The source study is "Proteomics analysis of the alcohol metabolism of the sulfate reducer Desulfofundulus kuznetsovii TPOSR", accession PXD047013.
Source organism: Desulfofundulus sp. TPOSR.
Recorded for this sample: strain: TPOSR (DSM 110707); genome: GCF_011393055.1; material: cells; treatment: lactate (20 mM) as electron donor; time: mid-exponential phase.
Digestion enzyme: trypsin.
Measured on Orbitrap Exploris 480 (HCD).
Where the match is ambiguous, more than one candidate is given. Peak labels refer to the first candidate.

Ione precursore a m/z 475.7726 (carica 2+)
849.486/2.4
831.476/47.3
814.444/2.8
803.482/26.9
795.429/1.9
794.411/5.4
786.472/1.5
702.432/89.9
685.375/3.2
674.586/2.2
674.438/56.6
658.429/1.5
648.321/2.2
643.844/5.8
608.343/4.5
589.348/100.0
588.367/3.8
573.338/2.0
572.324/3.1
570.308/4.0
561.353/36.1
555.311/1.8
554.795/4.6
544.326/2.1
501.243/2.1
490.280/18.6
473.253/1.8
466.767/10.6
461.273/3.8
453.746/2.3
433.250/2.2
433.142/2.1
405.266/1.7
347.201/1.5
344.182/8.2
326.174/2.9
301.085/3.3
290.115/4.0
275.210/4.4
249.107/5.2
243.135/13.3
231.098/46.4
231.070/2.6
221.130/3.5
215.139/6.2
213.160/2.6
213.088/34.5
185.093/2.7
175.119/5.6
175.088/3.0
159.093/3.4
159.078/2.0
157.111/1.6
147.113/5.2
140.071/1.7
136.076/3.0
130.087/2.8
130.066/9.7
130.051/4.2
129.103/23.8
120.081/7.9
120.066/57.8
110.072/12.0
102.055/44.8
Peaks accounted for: y1 +T at 120.066; y2 +E at 249.107; b4 at 490.280; b5 +V at 589.348; b6 +L at 702.432; b7 +E at 831.476; y1-H2O at 102.055; y2-H2O at 231.098; y3-H2O at 344.182; b4-NH3 at 473.253; b5-NH3 at 572.324; b7-NH3 at 814.444; a3 at 405.266; a5 at 561.353; a6 at 674.438; a7 at 803.482; precursor-H2O(2+) at 466.767; internal-VL at 213.160; internal-LE-CO at 215.139; internal-LE at 243.135; imm(Y) at 136.076
Interpretation: RIYGVLET
Posterior probability: 99%
Alternative assignments: -
Mods: none | Error: +7.7 ppm | Intensity explained: 74% | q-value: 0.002 | From protein: Small ribosomal subunit protein uS4 (rpsD, A0A1M6GAD1) | Position in protein: 65-72 | Measured neutral mass: 949.531 Da | Order taken from the database: R1-G4